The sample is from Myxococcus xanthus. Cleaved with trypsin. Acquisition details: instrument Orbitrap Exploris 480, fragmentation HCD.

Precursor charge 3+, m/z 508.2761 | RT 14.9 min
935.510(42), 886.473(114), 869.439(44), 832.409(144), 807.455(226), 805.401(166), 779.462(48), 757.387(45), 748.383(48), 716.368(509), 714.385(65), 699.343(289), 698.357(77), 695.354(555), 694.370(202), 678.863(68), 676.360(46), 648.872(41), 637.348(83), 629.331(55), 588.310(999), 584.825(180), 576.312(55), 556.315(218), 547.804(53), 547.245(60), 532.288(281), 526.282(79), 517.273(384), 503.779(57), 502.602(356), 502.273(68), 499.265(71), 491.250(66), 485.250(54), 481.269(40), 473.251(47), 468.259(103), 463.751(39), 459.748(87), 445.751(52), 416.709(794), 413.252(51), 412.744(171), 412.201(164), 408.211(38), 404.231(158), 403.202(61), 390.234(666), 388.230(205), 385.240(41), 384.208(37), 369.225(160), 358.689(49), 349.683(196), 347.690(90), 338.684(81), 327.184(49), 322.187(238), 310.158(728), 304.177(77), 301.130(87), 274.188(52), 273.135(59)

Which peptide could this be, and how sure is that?
K(bio)GPKGLQAENVR (strong, 90%)

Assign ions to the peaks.
y2+ = 274.188, a1+ = 327.184, b5-H2O++ = 338.684, b5++ = 347.690, y6-H2O++ = 349.683, y6++ = 358.689, a2+ = 384.208, y3+ = 388.230, b6++ = 404.231, b2+ = 412.201, b7-NH3++ = 459.748, b7++ = 468.259, y4-H2O+ = 499.265, p-H2O+++ = 502.273, p-NH3+++ = 502.602, b8++ = 503.779, y4+ = 517.273, y10-NH3++ = 547.804, y10++ = 556.315, y11-NH3++ = 576.312, y11++ = 584.825, y5+ = 588.310, b4+ = 637.348, b5-H2O+ = 676.360, b5+ = 694.370, y6-H2O+ = 698.357, y6-NH3+ = 699.343, y6+ = 716.368, a6+ = 779.462, b6+ = 807.455, y8+ = 886.473, b7+ = 935.510

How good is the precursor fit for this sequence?
A theoretical m/z of 508.2768 puts the error at -1.4 ppm.

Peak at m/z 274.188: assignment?
The ion y2+ gives the peak at m/z 274.188; it corresponds to the last 2 residues (VR), charge 1+.

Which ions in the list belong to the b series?
b2, b4, b5, b6, b7 and b8.

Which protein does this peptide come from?
Cold-shock protein (BHS09_08000, A0AAE6FX64), residues 54 to 65 (shared; other genes: 1).